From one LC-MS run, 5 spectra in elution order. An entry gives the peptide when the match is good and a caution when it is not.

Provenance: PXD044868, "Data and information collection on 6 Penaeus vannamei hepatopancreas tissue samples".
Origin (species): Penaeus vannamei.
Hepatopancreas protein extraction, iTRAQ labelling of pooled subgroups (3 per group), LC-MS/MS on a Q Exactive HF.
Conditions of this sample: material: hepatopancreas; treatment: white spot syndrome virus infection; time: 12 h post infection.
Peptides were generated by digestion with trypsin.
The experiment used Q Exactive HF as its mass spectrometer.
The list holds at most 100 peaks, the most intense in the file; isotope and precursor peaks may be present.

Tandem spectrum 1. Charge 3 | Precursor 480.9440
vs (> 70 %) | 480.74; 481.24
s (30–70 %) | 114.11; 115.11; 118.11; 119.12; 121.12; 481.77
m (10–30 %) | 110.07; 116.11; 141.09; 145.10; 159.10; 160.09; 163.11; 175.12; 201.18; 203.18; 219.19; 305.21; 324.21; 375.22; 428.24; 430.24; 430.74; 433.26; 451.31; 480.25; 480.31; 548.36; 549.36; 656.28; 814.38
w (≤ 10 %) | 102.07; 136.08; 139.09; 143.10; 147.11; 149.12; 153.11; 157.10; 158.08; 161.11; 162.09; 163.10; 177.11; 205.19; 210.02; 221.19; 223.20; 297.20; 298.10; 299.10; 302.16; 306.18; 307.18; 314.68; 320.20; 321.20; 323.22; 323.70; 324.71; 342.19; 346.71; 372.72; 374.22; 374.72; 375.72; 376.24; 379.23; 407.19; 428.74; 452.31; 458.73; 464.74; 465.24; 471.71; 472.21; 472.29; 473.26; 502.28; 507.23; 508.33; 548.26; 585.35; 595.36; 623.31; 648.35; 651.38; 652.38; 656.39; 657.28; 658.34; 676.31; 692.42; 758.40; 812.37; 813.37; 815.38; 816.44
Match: (itraq8)-QSQTPSGK(itraq8) - 90%
Molecular formula: C47[13C]14H105N17[15N]2O20
Calculated monoisotopic mass: 1439.8194 Da
Precursor neutral mass: 1439.810 Da
Order not fixed by the main ion series: S2-Q3
What each peak is:
114.11,reporter
115.11,reporter
116.11,reporter
118.11,reporter
119.12,reporter
121.12,reporter
305.21,whole tag
346.71,y4++
433.26,b1
451.31,y1
502.28,b2-H2O
508.33,y2
595.36,y3
648.35,b3
692.42,y4

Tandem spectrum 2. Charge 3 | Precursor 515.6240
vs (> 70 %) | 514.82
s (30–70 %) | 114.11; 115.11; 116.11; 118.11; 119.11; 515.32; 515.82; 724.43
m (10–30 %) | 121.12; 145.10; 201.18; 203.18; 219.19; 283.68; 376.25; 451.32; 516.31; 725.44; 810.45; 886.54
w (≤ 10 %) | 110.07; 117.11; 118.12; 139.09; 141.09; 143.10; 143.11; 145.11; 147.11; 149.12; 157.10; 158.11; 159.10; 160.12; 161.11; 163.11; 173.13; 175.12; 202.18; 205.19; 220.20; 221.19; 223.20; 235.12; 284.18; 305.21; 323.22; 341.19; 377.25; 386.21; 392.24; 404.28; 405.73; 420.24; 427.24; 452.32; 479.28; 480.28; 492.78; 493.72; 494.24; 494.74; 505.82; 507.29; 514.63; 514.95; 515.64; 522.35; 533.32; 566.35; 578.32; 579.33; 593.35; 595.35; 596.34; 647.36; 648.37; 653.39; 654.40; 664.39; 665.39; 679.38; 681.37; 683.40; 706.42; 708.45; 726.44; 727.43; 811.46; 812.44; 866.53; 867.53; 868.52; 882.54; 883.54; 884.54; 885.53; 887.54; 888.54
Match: (itraq8)-VENPHAIARPH - 90%
Molecular formula: C61[13C]7H109N22[15N]O18
Calculated monoisotopic mass: 1543.8526 Da
Precursor neutral mass: 1543.850 Da
Order not fixed by the main ion series: P4-H5, A8-H11
What each peak is:
110.07,H immonium
114.11,reporter
115.11,reporter
116.11,reporter
117.11,reporter
118.11,reporter
118.12,reporter
119.11,reporter
121.12,reporter
235.12,y2-H2O
305.21,whole tag
404.28,b1
480.28,y4
533.32,b2
593.35,y5
647.36,b3
648.37,b3 isotope
664.39,y6
665.39,y6 isotope

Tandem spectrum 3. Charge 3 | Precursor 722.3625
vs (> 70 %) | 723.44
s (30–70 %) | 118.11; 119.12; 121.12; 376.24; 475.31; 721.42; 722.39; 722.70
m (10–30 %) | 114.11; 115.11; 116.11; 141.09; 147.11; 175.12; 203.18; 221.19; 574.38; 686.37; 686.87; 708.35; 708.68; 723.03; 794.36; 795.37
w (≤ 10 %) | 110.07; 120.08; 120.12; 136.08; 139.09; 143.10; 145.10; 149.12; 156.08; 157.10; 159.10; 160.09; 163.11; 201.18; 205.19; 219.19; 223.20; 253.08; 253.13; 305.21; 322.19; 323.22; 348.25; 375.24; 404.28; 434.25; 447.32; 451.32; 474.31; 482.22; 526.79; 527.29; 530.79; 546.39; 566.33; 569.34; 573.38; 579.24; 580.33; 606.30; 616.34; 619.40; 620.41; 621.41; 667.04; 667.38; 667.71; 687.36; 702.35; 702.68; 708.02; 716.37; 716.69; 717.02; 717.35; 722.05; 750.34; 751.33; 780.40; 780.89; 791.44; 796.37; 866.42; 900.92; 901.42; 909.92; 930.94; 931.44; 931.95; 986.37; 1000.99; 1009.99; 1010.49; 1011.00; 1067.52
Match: (itraq8)-EGDK(itraq8)VPDPTNC(cam)FR and a sodium ion in place of a proton (+21.982 Da), position not fixed by the fragments - 90%
Precursor neutral mass: 2164.066 Da
What each peak is:
114.11,reporter
115.11,reporter
116.11,reporter
118.11,reporter
119.12,reporter
120.12,reporter
121.12,reporter
175.12,y1
322.19,y2
434.25,b1
482.22,y3
569.34,b5++
579.24,y4-NH3
606.30,b3
686.37,b7++
686.87,b7++ isotope
687.36,b7++ 2nd isotope
716.37,parent-H2O+++
716.69,parent-NH3+++
717.02,parent-NH3+++ isotope
717.35,parent-NH3+++ 2nd isotope
780.40,y10++
794.36,y6
795.37,y6 isotope
796.37,y6 2nd isotope
866.42,y12++

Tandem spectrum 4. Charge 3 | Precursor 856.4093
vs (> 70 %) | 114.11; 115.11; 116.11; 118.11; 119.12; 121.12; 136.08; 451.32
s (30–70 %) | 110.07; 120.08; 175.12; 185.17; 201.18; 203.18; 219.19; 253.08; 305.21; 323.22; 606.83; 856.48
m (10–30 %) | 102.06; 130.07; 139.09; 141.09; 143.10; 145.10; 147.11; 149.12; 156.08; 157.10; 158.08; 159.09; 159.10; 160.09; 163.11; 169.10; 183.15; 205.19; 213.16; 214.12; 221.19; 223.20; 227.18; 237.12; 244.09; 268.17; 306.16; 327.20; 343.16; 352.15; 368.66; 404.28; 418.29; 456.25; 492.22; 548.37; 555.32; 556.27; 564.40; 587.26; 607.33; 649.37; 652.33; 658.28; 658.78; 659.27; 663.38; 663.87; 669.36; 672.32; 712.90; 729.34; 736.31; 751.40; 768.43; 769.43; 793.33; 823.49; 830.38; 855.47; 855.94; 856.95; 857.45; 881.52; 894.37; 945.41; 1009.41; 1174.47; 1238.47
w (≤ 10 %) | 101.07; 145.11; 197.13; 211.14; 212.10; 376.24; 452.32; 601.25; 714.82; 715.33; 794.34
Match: IVENVNVIIATYNDDTGPM(ox)GEMR - 85%; else IVENVNVIIATYNDDTGP(ox)MGEMR - 15%
Localization is not certain.
Molecular formula: C108H175N29O39S2
Calculated monoisotopic mass: 2566.2043 Da
Precursor neutral mass: 2566.206 Da
Order not fixed by the main ion series: I1-V2, E3-N4, I9-Y12, N13-D14, P18-M19, G20-E21
What each peak is, assuming the first:
102.06,E immonium
114.11,reporter
115.11,reporter
116.11,reporter
118.11,reporter
119.12,reporter
121.12,reporter
136.08,Y immonium
175.12,y1
185.17,a2
213.16,b2
306.16,y2
327.20,int(NVI)
343.16,int(VEN)
368.66,y6++
456.25,b4
492.22,y4
555.32,b5
652.33,b6-NH3
669.36,b6
672.32,y6-CH4SO
729.34,y7-CH4SO
736.31,y6
751.40,b7-NH3
768.43,b7
769.43,b7 isotope
793.33,y7
794.34,y7 isotope
830.38,y8-CH4SO
881.52,b8
894.37,y8
945.41,y9-CH4SO
1009.41,y9
1238.47,y11

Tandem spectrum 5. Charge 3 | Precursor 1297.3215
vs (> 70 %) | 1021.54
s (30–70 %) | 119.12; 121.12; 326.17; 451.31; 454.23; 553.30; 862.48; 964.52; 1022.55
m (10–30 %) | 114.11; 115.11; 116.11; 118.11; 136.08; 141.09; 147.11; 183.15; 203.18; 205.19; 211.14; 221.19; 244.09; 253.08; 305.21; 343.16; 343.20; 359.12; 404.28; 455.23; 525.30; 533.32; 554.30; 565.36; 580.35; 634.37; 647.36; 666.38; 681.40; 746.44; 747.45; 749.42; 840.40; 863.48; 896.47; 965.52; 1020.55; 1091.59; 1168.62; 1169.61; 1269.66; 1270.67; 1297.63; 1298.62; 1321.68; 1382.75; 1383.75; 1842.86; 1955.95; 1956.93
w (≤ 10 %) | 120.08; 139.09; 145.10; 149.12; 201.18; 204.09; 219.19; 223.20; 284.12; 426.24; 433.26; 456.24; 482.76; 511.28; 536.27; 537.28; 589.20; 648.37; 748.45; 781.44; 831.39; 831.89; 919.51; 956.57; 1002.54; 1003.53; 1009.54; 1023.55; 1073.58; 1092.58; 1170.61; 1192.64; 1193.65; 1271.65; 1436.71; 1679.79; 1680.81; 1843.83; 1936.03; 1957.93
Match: (itraq8)-VETIDGTATEDQDYIPIN(deam)QVITFGPGETEK(itraq8) - 70%; else (itraq8)-VETIDGTATEDQDYIPINQ(deam)VITFGPGETEK(itraq8) - 15%; else (itraq8)-VETIDGTATEDQDYIPINQVITFGPGETEK(itraq8) as its M+1 isotope - 5%
The 1 Da shift has two readings: isotope or deamidation.
Precursor neutral mass: 3888.943 Da
What each peak is, assuming the first:
114.11,reporter
115.11,reporter
116.11,reporter
118.11,reporter
119.12,reporter
121.12,reporter
136.08,Y immonium
183.15,int(IP-CO)
211.14,int(IP)
244.09,int(DQ)
284.12,int(PGE)
326.17,int(PIN(deam))
343.16,int(N(deam)QV)
359.12,int(DQD)
404.28,b1
451.31,y1
454.23,int(PIN(deam)Q)
455.23,int(PIN(deam)Q) isotope
456.24,int(PIN(deam)Q) 2nd isotope
482.76,y6++
511.28,y7++
533.32,b2
553.30,int(PIN(deam)QV)
554.30,int(PIN(deam)QV) isotope
580.35,y2
634.37,b3
666.38,int(PIN(deam)QVI)
681.40,y3
747.45,b4
748.45,b4 isotope
862.48,b5
863.48,b5 isotope
919.51,b6
964.52,y6
965.52,y6 isotope
1002.54,b7-H2O
1003.53,b7-H2O isotope
1020.55,b7
1021.54,y7
1022.55,y7 isotope
1023.55,y7 2nd isotope
1073.58,b8-H2O
1091.59,b8
1092.58,b8 isotope
1168.62,y8
1169.61,y8 isotope
1170.61,y8 2nd isotope
1192.64,b9
1193.65,b9 isotope
1269.66,y9
1270.67,y9 isotope
1321.68,b10
1382.75,y10
1383.75,y10 isotope
1436.71,b11
1679.79,b13
1842.86,b14
1955.95,b15